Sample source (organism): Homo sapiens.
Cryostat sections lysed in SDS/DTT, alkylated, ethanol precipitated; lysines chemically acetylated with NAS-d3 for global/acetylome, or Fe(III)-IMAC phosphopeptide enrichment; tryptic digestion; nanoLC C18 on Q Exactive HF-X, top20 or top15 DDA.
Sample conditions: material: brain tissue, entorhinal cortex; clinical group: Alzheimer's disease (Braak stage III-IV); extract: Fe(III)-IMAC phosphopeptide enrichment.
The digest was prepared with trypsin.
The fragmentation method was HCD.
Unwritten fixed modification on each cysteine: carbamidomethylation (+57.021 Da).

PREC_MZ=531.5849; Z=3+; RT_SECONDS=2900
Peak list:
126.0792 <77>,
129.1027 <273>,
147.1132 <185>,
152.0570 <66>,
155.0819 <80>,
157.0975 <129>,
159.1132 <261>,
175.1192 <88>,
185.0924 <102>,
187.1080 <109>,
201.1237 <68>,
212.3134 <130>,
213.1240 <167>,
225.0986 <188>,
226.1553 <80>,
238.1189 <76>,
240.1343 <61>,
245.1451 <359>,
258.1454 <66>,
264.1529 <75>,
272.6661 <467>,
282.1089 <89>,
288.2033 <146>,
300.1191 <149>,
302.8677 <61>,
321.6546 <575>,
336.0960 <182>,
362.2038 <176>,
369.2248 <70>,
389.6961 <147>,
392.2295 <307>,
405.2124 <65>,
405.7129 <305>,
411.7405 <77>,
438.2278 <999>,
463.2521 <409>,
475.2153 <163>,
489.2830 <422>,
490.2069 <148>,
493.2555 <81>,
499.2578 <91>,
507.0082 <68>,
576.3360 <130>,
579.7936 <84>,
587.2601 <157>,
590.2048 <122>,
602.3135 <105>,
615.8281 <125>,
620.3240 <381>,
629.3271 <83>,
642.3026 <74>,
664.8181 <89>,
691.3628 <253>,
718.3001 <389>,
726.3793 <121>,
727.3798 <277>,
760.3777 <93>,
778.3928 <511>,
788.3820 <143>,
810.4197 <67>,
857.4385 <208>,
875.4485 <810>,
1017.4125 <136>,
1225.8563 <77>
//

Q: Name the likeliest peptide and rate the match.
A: KPPS(ph)PMPSDITSQK (99%)

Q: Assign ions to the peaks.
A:
ion	m/z
y8++	438.2278
y8	875.4485
y7	778.3928
b5-H3PO4	489.2830
y4	463.2521
b6	718.3001
b6-H3PO4	620.3240
b5-H3PO4++	245.1451
b4-H3PO4	392.2295
y1-H2O	129.1027
y6	691.3628
y8-H2O	857.4385
y1	147.1132
y3	362.2038
b5	587.2601
PSD internal	300.1191
b4	490.2069
b9	1017.4125
y5	576.3360
PS-CO internal	157.0975
PPS(ph)PM internal	590.2048
PS internal	185.0924
y7-H2O	760.3777
PSD-H2O internal	282.1089
b2	226.1553
y2-NH3	258.1454

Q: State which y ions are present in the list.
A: y1, y3, y4, y5, y6, y7 and y8.